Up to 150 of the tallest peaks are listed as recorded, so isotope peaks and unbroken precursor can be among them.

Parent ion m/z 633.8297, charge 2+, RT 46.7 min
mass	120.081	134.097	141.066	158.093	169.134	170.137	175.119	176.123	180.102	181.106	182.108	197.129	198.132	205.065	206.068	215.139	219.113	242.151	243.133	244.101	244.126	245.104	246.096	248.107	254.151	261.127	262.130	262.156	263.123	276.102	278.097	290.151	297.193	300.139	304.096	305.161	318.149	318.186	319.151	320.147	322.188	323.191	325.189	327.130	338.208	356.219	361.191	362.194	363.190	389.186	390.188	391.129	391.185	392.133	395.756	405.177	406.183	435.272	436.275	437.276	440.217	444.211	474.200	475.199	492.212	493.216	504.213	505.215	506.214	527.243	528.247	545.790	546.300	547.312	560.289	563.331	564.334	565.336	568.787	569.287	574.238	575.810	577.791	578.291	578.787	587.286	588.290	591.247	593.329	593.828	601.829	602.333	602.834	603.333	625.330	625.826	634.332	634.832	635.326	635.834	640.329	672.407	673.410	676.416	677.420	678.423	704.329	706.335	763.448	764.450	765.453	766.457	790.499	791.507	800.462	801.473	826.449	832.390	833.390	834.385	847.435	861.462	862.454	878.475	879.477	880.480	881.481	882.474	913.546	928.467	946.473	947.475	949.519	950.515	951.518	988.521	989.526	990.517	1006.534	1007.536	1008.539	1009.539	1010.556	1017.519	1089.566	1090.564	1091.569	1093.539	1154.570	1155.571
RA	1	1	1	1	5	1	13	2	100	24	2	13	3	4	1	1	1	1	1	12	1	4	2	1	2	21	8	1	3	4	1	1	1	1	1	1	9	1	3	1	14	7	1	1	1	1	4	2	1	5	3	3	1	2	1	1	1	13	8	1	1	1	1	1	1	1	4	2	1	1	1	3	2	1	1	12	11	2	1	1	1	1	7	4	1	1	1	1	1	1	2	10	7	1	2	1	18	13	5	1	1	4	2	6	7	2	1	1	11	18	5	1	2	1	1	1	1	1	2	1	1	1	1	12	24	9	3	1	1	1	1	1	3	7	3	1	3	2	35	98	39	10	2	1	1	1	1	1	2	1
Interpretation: LM[Oxidation]GADSLQLFR
Conf.: very high
Modifications: oxidation on M2 | Calculated monoisotopic mass: 1265.6438 Da | Precursor mass error: +0.8 ppm | Intensity explained: 31% | Bond coverage: 9 of 10 | Protein match: D-amino acid oxidase regulator (DAOA, P59103) | Organism: Homo sapiens
Peak assignments:
175.119  y1
322.188  y2
435.272  y3
563.331  y4
676.416  y5
763.448  y6
878.475  y7
949.519  y8
1006.534  y9
261.127  b2
318.149  b3
389.186  b4
504.213  b5
591.247  b6
704.329  b7
832.390  b8
158.093  y1-NH3
305.161  y2-NH3
546.300  y4-NH3
988.521  y9-H2O
1089.566  y10-CH4SO
197.129  b2-CH4SO
254.151  b3-CH4SO
300.139  b3-H2O
325.189  b4-CH4SO
440.217  b5-CH4SO
527.243  b6-CH4SO
640.329  b7-CH4SO
881.481  b9-CH4SO
290.151  a3
361.191  a4
601.829  prec-CH4SO 2+
276.102  int(M[Oxidation]GA)
391.129  int(M[Oxidation]GAD)
444.211  int(DSLQ)
120.081  imm. F
176.123  y1 M+1
198.132  b2-CH4SO M+1
262.130  b2 M+1
319.151  b3 M+1
323.191  y2 M+1
362.194  a4 M+1
390.188  b4 M+1
392.133  int(M[Oxidation]GAD) M+1
436.275  y3 M+1
437.276  y3 M+2
505.215  b5 M+1
506.214  b5 M+2

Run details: Species: Homo sapiens. Enzyme used for proteolysis: trypsin. The spectra were recorded with HCD fragmentation.